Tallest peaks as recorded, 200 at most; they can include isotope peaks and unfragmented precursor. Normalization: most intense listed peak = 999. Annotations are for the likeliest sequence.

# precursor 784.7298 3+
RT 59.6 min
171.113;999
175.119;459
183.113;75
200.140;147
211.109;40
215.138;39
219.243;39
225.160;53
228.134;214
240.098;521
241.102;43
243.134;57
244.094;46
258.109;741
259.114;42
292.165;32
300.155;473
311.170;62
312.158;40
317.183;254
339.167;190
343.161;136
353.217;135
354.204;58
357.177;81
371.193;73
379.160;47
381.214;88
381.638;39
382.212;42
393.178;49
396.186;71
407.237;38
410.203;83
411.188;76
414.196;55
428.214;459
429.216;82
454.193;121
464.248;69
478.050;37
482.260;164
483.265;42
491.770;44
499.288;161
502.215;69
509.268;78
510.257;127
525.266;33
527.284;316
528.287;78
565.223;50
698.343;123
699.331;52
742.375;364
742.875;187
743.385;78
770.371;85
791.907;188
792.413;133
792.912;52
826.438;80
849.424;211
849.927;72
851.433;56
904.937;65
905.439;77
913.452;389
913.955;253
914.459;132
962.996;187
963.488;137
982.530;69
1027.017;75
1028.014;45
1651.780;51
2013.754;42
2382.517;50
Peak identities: 171.113 -> b(2); 258.109 -> internal-EQ; 240.098 -> internal-EQ-H2O; 300.155 -> b(3); 428.214 -> b(4); 175.119 -> y(1); 913.452 -> y(16)^2+; 742.375 -> y(13)^2+; 527.284 -> b(5); 913.955 -> y(16)^2+ 13C; 228.134 -> internal-QV; 849.424 -> y(15)^2+; 339.167 -> internal-EQV-H2O; 791.907 -> y(14)^2+; 962.996 -> y(17)^2+; 742.875 -> y(13)^2+ 13C; 499.288 -> a(5); 200.140 -> internal-QV-CO; 343.161 -> internal-VQD; 792.413 -> y(14)^2+ 13C; 914.459 -> y(16)^2+ 13C2; 510.257 -> b(5)-NH3; 698.343 -> y(6); 770.371 -> b(7); 410.203 -> b(4)-H2O; 429.216 -> b(4) 13C; 357.177 -> internal-EQV; 826.438 -> y(7); 528.287 -> b(5) 13C; 509.268 -> b(5)-H2O; 905.439 -> y(16)-NH3^2+ 13C; 411.188 -> b(4)-NH3; 1027.017 -> y(18)^2+; 371.193 -> internal-LEQ; 849.927 -> y(15)^2+ 13C; 502.215 -> internal-PTSTD; 982.530 -> y(8); 904.937 -> y(16)-NH3^2+; 243.134 -> internal-LE; 851.433 -> b(8)-H2O; 792.912 -> y(14)^2+ 13C2; 244.094 -> internal-QD; 491.770 -> y(8)^2+; 241.102 -> internal-EQ-H2O 13C; 259.114 -> internal-EQ 13C; 312.158 -> internal-DVP; 215.138 -> internal-LE-CO
Leading candidate: GLEQVQDVPTSTDRKPTGMHR
Estimated confidence: 99%
Molecular formula: C97H162N32O34S
Precursor error: +1.0 ppm
Bonds covered: 11 of 20
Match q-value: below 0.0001
From protein: Uncharacterized protein (LtaPh_3629800, A0A640KV11)
Residues: 34-54
Organism: Leishmania tarentolae

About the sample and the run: The study covers Leishmania tarentolae and Trypanosoma cruzi cruzi. The digesting enzyme was trypsin. The fragmentation method was HCD, and the measurements were made on Q Exactive.